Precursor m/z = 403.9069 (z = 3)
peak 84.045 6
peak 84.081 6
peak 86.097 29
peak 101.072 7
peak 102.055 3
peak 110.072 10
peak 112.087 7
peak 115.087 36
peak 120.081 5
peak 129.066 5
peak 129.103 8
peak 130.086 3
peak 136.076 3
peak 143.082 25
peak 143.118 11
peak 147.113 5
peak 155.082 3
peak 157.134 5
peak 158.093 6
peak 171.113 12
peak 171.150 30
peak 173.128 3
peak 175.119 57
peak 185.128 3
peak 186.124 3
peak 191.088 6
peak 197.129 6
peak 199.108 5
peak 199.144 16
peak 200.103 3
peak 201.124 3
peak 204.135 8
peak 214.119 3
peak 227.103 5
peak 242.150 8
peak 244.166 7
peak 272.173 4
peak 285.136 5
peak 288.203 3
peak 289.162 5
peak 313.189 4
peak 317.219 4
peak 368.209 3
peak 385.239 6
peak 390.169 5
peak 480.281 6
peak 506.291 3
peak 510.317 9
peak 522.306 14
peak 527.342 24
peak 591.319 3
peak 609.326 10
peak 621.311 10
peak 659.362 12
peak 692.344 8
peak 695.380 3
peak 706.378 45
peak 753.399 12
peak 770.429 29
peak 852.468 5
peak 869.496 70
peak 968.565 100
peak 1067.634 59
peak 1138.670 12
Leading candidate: AAVVVNEPVRR, near certain
Formula: C52H92N18O15
Calculated mass: 1208.6990 Da
Bonds covered: 7 of 10
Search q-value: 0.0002
Identified fragments: 84.045 [imm. E-18] | 102.055 [imm. E] | 112.087 [imm. R-17] | 115.087 [a2] | 143.082 [b2] | 143.118 [AV-28 internal] | 158.093 [y1-17] | 171.113 [AV internal] | 171.150 [VV-28 internal] | 175.119 [y1] | 186.124 [VN-28 internal] | 197.129 [PV internal] | 199.108 [EP-28 internal] | 199.144 [VV internal] | 214.119 [VN internal] | 227.103 [EP internal] | 242.150 [b3] | 313.189 [VVN internal] | 510.317 [y4-17] | 527.342 [y4] | 753.399 [y6-17] | 770.429 [y6] | 852.468 [y7-17] | 869.496 [y7] | 968.565 [y8] | 1067.634 [y9] | 1138.670 [y10]

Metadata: The sample originates from Streptomyces rimosus subsp. rimosus. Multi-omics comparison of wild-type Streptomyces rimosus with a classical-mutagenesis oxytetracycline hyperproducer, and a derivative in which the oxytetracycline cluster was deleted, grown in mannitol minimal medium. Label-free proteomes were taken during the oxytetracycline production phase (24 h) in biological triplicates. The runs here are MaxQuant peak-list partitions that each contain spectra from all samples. The sample: material: cells. Cleavage enzyme: trypsin. The instrument in this experiment was Q Exactive HF. Fragments with a clear isotope pattern were recalculated as singly charged ions.